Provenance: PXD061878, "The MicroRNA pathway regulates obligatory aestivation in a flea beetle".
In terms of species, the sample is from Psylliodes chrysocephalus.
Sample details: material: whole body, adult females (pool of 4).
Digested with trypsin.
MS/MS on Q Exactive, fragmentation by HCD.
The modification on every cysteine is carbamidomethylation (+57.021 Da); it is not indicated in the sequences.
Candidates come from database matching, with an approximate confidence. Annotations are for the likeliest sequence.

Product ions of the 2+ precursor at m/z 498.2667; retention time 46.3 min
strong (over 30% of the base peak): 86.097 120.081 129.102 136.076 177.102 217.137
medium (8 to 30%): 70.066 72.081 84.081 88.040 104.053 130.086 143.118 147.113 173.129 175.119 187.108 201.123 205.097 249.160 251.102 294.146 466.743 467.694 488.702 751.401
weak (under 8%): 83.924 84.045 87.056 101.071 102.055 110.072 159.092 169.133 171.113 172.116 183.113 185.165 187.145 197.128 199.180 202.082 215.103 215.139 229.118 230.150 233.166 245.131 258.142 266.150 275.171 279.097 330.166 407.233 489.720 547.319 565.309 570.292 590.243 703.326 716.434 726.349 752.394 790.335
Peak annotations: 147.11 is y1 +K, 275.17 is y2 +Q, 751.40 is y6, 245.13 is b2 +ML, 129.10 is y1-H2O, 130.09 is y1-NH3, 258.14 is y2-NH3, 217.14 is a2, 330.17 is int LTD, 84.05 is immonium Q-NH3, 84.08 is immonium K-NH3, 86.10 is immonium L/I, 88.04 is immonium D, 101.07 is immonium Q, 104.05 is immonium M, 120.08 is immonium F
Matches:
1. MLTDIFQK (90%)
Chemical formula: C45H74N10O13S
Monoisotopic mass: 994.5158 Da
Mass error: +3.1 ppm
Backbone bonds with an ion: 3 of 7
Source protein: TOG domain-containing protein (PSYICH_LOCUS273, A0A9P0CDB2)
Location: 1825-1832
Taxon: Psylliodes chrysocephalus
Stretches of unproven order: M1-L2, T3-F6